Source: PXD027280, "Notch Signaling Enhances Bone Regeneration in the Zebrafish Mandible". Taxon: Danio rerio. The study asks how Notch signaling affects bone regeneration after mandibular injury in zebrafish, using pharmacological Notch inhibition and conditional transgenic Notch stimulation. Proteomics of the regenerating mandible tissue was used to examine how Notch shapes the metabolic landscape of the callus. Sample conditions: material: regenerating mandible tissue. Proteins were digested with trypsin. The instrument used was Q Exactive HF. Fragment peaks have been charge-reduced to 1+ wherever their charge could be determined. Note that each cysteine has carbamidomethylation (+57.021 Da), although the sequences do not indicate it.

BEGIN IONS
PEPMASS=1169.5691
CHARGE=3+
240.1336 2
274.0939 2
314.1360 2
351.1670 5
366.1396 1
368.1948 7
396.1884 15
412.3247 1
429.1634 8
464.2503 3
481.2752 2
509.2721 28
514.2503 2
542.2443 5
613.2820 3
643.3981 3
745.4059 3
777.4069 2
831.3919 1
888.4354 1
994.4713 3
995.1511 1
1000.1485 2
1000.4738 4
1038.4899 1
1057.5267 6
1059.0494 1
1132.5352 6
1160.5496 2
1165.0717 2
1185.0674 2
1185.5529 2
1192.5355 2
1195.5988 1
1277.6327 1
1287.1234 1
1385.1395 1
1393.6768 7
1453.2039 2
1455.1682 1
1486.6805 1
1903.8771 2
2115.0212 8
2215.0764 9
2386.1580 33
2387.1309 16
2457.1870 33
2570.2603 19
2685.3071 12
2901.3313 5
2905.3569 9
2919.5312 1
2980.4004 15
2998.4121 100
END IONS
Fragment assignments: 745.4059 (y6), 1132.5352 (y9 +EEE), 831.3919 (y14²⁺), 1903.8771 (y16 +EL), 1057.5267 (y18²⁺ +PL), 2215.0764 (y19 +T), 1165.0717 (y20²⁺ +N), 2386.1580 (y21 +G), 2457.1870 (y22 +A), 2570.2603 (y23 +L), 2685.3071 (y24 +D), 2901.3313 (y26 +DT), 2998.4121 (y27 +P), 396.1884 (b4), 509.2721 (b5 +L), 1393.6768 (b14), 1000.4738 (y17-NH3²⁺), 1185.0674 (y21-NH3²⁺), 1385.1395 (y25-NH3²⁺), 2980.4004 (y27-H2O), 1160.5496 (b12-H2O), 368.1948 (a4), 481.2752 (a5), 314.1360 (int(PDT)), 429.1634 (int(PDTD)), 542.2443 (int(PDTDL)), 613.2820 (int(PDTDLA))
Shortlist: {"(-17.03)-QLGNLPDTDLAGNTPLELTAEIDEEEGPRPYR": "fairly high"}
Mods: cyclisation to pyroglutamate on the N-terminus; Elemental formula: C151H236N40O56; Theoretical neutral mass: 3505.6849 Da; Precursor mass error: +0.2 ppm; Species: Danio rerio; Observed mass: 3505.685 Da